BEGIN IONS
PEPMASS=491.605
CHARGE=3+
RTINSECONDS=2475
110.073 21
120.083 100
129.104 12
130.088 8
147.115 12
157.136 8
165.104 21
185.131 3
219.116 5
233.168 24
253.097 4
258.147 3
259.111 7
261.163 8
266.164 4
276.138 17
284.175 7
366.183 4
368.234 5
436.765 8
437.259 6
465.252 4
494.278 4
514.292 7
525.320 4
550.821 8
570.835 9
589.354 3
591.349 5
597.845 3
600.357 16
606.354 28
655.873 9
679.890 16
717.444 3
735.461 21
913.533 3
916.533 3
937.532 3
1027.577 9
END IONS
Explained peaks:
147.115 y1
130.088 y1-NH3
Top hit: AAEM[Oxidation]LGRPLEELK
P(correct): 0.60
Close rivals: none of these 0.40

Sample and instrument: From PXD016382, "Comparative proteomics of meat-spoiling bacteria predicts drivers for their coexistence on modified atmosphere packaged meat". Conditions of this sample: material: bacterial cells; medium: meat simulation medium; time: exponential growth phase. The digesting enzyme was trypsin. The mass spectrometer used was Q Exactive HF-X, with HCD as the fragmentation method.